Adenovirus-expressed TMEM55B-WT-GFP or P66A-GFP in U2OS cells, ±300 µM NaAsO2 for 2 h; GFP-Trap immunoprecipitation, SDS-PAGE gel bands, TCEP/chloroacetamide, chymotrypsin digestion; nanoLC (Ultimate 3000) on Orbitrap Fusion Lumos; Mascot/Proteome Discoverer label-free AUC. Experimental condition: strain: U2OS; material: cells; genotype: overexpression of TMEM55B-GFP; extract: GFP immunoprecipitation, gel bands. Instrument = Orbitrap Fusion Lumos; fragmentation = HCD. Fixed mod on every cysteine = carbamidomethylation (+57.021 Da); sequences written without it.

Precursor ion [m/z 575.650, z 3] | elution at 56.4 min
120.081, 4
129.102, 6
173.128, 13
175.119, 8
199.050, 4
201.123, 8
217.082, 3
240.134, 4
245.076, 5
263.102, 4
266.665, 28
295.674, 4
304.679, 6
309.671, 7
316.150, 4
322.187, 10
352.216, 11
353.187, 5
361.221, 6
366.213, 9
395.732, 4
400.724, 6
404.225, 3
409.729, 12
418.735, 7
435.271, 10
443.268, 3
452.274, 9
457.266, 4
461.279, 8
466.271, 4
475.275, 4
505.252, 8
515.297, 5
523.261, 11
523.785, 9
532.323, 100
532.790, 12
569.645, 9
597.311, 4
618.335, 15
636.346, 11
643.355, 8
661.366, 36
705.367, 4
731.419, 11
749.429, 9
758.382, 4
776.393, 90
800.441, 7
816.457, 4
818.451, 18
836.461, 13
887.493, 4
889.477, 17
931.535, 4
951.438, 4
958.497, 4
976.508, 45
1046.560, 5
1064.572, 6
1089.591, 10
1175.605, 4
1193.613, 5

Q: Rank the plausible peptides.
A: EKQHLLSIDEPLFR
Posterior probability: 0.99

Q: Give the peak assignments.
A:
m/z 120.081: imm(F)
m/z 173.128: internal LS-CO
m/z 175.119: y1
m/z 201.123: internal LS
m/z 217.082: internal DE-CO
m/z 240.134: b2-H2O
m/z 245.076: internal DE
m/z 266.665: y4++
m/z 309.671: b5-H2O++
m/z 316.150: internal SID
m/z 322.187: y2
m/z 366.213: b6-H2O++
m/z 409.729: b7-H2O++
m/z 418.735: b7++
m/z 435.271: y3
m/z 466.271: b8-H2O++
m/z 475.275: b8++
m/z 505.252: b4-H2O
m/z 515.297: y4-NH3
m/z 523.261: b4
m/z 523.785: b9-H2O++
m/z 532.323: y4
m/z 532.790: b9++
m/z 569.645: precursor-H2O+++
m/z 597.311: b10++
m/z 618.335: b5-H2O
m/z 636.346: b5
m/z 643.355: y5-H2O
m/z 661.366: y5
m/z 731.419: b6-H2O
m/z 749.429: b6
m/z 758.382: y6-H2O
m/z 776.393: y6
m/z 818.451: b7-H2O
m/z 836.461: b7
m/z 889.477: y7
m/z 931.535: b8-H2O
m/z 958.497: y8-H2O
m/z 976.508: y8
m/z 1046.560: b9-H2O
m/z 1064.572: b9
m/z 1089.591: y9
m/z 1175.605: b10-H2O
m/z 1193.613: b10

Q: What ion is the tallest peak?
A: The peak at m/z 532.323 comes from y4, that is, the last 4 residues (PLFR), charge 1+.

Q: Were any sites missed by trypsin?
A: It contains 1, located after K2.